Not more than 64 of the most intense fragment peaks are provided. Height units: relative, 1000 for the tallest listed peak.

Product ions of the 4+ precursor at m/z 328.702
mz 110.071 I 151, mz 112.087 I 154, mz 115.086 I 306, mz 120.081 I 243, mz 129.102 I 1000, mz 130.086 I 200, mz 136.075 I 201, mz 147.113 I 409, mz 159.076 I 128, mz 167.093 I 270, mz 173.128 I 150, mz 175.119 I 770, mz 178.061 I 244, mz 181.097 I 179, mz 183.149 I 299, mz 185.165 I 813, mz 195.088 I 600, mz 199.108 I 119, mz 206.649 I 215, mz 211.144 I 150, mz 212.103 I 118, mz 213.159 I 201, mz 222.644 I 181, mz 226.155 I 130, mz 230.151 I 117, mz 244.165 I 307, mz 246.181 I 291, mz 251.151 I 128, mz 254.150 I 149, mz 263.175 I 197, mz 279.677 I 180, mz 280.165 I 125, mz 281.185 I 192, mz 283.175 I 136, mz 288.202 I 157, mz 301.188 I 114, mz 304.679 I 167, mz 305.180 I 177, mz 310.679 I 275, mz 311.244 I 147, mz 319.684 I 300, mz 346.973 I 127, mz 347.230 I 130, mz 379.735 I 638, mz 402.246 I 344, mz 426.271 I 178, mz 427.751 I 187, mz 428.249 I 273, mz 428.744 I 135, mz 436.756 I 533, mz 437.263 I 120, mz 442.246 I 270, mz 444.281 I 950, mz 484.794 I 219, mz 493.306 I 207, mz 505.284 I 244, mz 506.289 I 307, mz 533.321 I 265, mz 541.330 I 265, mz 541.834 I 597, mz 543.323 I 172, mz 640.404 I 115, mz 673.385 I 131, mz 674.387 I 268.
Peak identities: 112.087 Imm-R-NH3 | 175.119 y1 | 230.151 b2 | 279.677 y4++ | 288.202 y2 | 319.684 b6-NH3++ | 379.735 y6++ | 402.246 y3 | 427.751 y7-H2O++ | 428.249 y7-NH3++ | 436.756 y7++ | 493.306 y8++
Top hit: TKPLNTVRNLR
Estimated confidence: 99%
Mods: none
Calculated monoisotopic mass: 1310.7783 Da
Share of listed intensity explained: 23%
Bond coverage: 8 of 10
Protein match: Collagen alpha-1(XII) chain (COL12A1, Q99715)
Observed mass: 1310.779 Da

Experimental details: The analysed material came from Homo sapiens. Experimental condition: clinical group: histologically normal; time: adult; material: adrenal gland; extract: SDS-PAGE gel protein fractionation; method: gel fractionation, LTQ Orbitrap Elite; fraction: 03. Cleaved with trypsin. MS2 fragmentation method: HCD.